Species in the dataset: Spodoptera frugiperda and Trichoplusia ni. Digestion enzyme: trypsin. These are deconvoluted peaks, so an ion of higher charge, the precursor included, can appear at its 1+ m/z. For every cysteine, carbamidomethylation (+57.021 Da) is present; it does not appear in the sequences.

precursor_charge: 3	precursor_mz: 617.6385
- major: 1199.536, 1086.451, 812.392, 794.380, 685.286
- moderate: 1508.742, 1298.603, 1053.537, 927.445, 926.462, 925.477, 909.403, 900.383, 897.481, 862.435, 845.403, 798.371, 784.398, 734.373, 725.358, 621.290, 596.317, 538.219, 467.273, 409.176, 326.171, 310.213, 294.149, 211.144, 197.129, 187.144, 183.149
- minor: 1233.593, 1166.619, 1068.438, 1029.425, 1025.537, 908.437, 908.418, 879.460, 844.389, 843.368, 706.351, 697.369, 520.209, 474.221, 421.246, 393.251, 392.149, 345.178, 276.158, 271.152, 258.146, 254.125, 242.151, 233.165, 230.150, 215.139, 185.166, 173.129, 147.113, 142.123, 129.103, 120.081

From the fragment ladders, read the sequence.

The neutral mass calculated from the precursor m/z 617.6385 and charge 3+ is 1849.894 Da.

y ladder as read from the C-terminus, with water plus a proton (19.018) as the base:
y1 147.113: +128.095 = K
y2 294.149: +147.036 = M(+15.99)
y3 409.176: +115.027 = D
y4 538.219: +129.043 = E
y5 685.286: +147.067 = F
y6 798.371: +113.085 = L/I
From the last y ion to the whole peptide (MH+): 1052.53 = a gap of unknown composition

Reading the b ions from the N-terminus, with a proton (1.007) as the start:
b2 271.152: +270.145 = a gap (could be N + R, in either order)
b4 467.273: +196.121 = a gap (could be P + V, in either order)
b5 596.317: +129.044 = E
b6 725.358: +129.041 = E
b7 812.392: +87.034 = S
b8 925.477: +113.085 = L/I
b9 1053.537: +128.060 = Q
b10 1166.619: +113.082 = L/I

So far the sequence reads <gap 270.145><gap 196.121>EESLQLFEDM[Oxidation]K, with masses in place of the unread parts. L is written for L/I.

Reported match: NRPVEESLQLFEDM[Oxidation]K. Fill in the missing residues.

NR accounts for the 270.145 gap (calc. 270.144).
PV accounts for the 196.121 gap (calc. 196.121).
Whole peptide: calculated 1849.888 Da, measured 1849.894.

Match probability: 0.99
Marked peaks: 147.113 y1, 294.149 y2, 409.176 y3, 538.219 y4, 685.286 y5, 798.371 y6, 271.152 b2, 467.273 b4, 596.317 b5, 725.358 b6, 812.392 b7, 925.477 b8, 1053.537 b9, 1166.619 b10, 129.103 y1-H2O, 230.150 y2-CH4SO, 345.178 y3-CH4SO, 392.149 y3-NH3, 474.221 y4-CH4SO, 520.209 y4-H2O, 621.290 y5-CH4SO, 734.373 y6-CH4SO, 862.435 y7-CH4SO, 908.418 y7-H2O, 909.403 y7-NH3, 254.125 b2-NH3, 794.380 b7-H2O, 844.389 b14-NH3^2+, 697.369 a6, 784.398 a7, 897.481 a8, 1025.537 a9, 197.129 PV internal, 242.151 LQ internal, 326.171 PVE internal, 120.081 imm. F